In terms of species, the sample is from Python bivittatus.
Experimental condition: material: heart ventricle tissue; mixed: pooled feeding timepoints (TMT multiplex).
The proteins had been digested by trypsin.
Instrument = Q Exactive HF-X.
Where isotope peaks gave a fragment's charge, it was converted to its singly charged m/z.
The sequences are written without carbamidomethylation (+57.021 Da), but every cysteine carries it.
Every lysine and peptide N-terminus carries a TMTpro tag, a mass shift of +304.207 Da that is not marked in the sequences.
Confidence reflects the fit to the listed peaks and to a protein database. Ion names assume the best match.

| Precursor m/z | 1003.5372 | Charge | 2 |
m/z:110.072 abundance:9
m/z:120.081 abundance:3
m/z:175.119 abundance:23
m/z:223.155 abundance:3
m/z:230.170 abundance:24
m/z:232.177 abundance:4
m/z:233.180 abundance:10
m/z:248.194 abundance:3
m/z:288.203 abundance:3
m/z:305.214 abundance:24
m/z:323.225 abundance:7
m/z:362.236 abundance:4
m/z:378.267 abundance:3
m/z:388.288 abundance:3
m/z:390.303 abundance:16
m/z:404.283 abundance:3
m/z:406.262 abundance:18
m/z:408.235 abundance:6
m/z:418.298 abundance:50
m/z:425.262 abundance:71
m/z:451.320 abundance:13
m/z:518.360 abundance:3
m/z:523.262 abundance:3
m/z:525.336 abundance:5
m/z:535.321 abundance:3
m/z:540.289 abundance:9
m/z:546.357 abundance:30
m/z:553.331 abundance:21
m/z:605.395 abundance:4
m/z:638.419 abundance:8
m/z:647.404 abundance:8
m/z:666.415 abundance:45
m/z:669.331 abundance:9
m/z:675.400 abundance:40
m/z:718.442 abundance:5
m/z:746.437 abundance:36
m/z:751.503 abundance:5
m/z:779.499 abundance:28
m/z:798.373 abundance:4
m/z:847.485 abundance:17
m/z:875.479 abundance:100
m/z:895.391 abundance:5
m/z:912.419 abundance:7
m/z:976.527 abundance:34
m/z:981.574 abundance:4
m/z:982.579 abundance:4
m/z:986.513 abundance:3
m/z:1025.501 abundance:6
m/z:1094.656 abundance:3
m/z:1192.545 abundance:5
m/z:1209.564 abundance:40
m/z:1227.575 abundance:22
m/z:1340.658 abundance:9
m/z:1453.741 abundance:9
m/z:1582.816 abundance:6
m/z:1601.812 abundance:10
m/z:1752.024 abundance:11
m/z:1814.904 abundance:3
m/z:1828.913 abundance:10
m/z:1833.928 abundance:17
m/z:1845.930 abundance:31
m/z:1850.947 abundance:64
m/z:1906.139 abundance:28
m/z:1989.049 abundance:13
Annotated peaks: imm H at 110.07 | imm F at 120.08 | y1 at 175.12 | y2 at 288.20 | whole tag at 305.21 | a1 at 378.27 | b1 at 406.26 | y3-NH3 at 408.24 | y3 at 425.26 | y4-NH3 at 523.26 | a2 at 525.34 | b2-H2O at 535.32 | y4 at 540.29 | b2 at 553.33 | a3 at 638.42 | b3 at 666.42 | y5 at 669.33 | a4 at 751.50 | b4 at 779.50 | y6 at 798.37 | y7-NH3 at 895.39 | y7 at 912.42 | b5 at 981.57 | b5 13C at 982.58 | y8 at 1025.50 | b6 at 1094.66 | y9-H2O at 1209.56 | y9 at 1227.58 | y10 at 1340.66 | y11 at 1453.74
ID: TFLIW[Oxidation]INEEDHIR, high, 90%
Chemical formula: C86[13C]7H141N21[15N]2O26
Calculated monoisotopic mass: 2005.0594 Da
From protein: Creatine kinase S-type, mitochondrial (CKMT2, A0A9F2N2V7)
Protein positions: 258-270
Taxon: Python bivittatus
Observed mass: 2005.060 Da
Residues the ladder does not order: none